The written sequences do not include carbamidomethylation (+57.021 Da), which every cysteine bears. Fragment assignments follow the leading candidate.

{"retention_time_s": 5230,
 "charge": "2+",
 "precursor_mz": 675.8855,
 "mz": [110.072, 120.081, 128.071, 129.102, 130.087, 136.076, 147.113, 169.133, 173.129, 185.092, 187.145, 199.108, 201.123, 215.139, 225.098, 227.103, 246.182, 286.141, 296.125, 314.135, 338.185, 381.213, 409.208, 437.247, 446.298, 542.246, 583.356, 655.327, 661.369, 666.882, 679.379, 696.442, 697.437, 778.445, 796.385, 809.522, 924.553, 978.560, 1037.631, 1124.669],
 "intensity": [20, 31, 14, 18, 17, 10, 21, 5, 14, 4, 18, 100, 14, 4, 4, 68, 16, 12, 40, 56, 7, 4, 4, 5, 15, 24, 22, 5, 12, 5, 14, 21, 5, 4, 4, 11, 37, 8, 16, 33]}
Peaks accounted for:
  110.072 immonium H
  128.071 a1
  129.102 y1-18
  130.087 y1-17
  147.113 y1
  173.129 int. SI-28
  199.108 a2
  201.123 int. SI
  225.098 int. HS
  227.103 b2
  246.182 y2
  286.141 a3
  296.125 b3-18
  314.135 b3
  338.185 int. LHS
  409.208 b4-18
  446.298 y4
  542.246 b5
  583.356 y5
  655.327 b6
  666.882 parent-18^2
  696.442 y6
  809.522 y7
  924.553 y8
  1037.631 y9
  1124.669 y10
Best candidate: [Delta:H(2)C(2)]-EASIDILHSIVK
Conf.: good
Monoisotopic mass: 1349.7555 Da
Error: +0.7 ppm
Cleavages seen: 9 of 11
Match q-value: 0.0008
Protein: 26S proteasome non-ATPase regulatory subunit 11 (PSMD11, O00231)
Species: Homo sapiens
Order not shown by the fragments: E1-A2, S9-I10

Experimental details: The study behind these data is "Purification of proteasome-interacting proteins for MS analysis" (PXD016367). Species sampled: Homo sapiens. Formaldehyde cross-linking, lysis with bortezomib, anti-FLAG agarose pull-down, 3xFLAG peptide elution, decrosslinking in LDS buffer, short SDS-PAGE, in-gel trypsin digestion, LC-MS/MS on Q Exactive. Protease used: trypsin. Peptides were fragmented with HCD and the spectra were recorded on Q Exactive.